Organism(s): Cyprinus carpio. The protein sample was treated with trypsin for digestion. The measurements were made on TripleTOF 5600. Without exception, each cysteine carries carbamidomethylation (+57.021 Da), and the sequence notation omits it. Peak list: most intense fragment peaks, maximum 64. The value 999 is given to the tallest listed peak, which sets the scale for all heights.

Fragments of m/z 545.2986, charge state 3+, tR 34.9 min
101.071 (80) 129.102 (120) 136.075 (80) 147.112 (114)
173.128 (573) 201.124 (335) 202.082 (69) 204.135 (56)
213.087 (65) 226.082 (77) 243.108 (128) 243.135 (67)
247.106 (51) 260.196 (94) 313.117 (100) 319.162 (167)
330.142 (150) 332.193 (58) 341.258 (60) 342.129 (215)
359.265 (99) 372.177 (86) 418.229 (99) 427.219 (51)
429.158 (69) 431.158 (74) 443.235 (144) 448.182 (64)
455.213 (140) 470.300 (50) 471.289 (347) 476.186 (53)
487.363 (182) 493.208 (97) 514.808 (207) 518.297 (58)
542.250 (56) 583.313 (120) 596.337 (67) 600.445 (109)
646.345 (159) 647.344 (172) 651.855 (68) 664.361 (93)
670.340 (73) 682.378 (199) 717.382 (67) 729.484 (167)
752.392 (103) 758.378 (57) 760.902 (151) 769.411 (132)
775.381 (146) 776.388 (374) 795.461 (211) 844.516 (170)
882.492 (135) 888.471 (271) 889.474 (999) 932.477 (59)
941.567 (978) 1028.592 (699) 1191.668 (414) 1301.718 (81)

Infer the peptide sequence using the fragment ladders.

The 3+ precursor ion, m/z 545.2986, has neutral mass 1632.874 Da.

Start at 19.018 (water plus a proton) and follow the y series from the C-terminus:
y1 147.112: +128.094 = K
y2 260.196: +113.084 = L/I
y3 359.265: +99.069 = V
y4 487.363: +128.098 = K
y5 600.445: +113.082 = L/I
y6 729.484: +129.039 = E
y7 844.516: +115.032 = D
y8 941.567: +97.051 = P
y9 1028.592: +87.025 = S
y10 1191.668: +163.076 = Y
What remains between the final y ion and the whole peptide (MH+)? 442.21 = a gap that this step does not resolve

Combined: <gap 442.21>YSPDELKVLK. These steps give only the mass of each gap. Leu and Ile weigh the same, so both are written L.

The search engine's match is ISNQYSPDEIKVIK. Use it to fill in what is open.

ISNQ accounts for the 442.21 gap (calc. 442.218).
Peptide mass: 1632.872 Da (calculated).

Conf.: secure
Peak labels: imm Q (101.071), y1-H2O (129.102), imm Y (136.075), y1 (147.112), a2 (173.128), b2 (201.124), int(SN) (202.082), int(PD) (213.087), int(NQ) (243.108), int(EI) (243.135), y2 (260.196), int(SNQ) (330.142), y3-H2O (341.258), int(PDE) (342.129), y3 (359.265), int(PDEI) (455.213), int(EIKV) (470.300), y8++ (471.289), y4 (487.363), int(SNQY) (493.208), y9++ (514.808), int(PDEIK) (583.313), y10++ (596.337), y5 (600.445), y11-NH3++ (651.855), int(PDEIKV) (682.378), y12++ (717.382), y6 (729.484), y13-NH3++ (752.392), y13++ (760.902), y7 (844.516), y8 (941.567), y9 (1028.592), y10 (1191.668), y11-H2O (1301.718)